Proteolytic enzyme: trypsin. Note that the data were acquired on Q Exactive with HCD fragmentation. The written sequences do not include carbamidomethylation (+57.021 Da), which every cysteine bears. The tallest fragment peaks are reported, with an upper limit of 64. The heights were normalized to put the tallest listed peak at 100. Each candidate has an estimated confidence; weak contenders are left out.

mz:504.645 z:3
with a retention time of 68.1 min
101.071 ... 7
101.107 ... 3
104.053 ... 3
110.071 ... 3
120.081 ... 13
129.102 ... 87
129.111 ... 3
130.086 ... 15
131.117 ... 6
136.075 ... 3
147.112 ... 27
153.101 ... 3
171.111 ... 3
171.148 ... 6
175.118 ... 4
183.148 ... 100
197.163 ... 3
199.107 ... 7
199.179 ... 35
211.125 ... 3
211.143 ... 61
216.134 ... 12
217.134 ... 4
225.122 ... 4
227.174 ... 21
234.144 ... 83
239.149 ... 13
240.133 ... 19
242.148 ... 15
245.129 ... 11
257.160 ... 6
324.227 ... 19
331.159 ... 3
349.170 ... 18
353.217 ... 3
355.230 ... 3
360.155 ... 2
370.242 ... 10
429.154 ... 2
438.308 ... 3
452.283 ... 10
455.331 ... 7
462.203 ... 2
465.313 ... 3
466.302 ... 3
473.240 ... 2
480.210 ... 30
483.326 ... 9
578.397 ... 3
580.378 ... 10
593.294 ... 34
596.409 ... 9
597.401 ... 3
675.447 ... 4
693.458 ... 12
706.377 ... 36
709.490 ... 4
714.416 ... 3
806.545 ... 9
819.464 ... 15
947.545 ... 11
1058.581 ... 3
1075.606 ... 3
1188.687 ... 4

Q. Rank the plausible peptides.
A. LPIIQKIIIMDSK
P(correct): 99%
Competing matches: nothing close

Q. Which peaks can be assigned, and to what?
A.
a2+	183.148
y1-H2O+	129.102
y2+	234.144
b2+	211.143
y6+	706.377
II-CO internal	199.179
y5+	593.294
y4+	480.210
y1+	147.112
II internal	227.174
b3+	324.227
y3+	349.170
IQ internal	242.148
y7+	819.464
y1-NH3+	130.086
y2-H2O+	216.134
b6+	693.458
IM internal	245.129
PIIQ internal	452.283
IQK internal	370.242
PIIQK internal	580.378
b7+	806.545
IIQK internal	483.326
Q immonium	101.071
QK internal	257.160
y10+	1188.687
b6-H2O+	675.447
IM-CO internal	217.134
M immonium	104.053
y9+	1075.606
K immonium	101.107
y3-H2O+	331.159
IIQ internal	355.230
y9-NH3+	1058.581
y4-H2O+	462.203
IMD internal	360.155
IIMD internal	473.240

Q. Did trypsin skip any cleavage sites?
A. Missed cleavage count: 1; located after K6.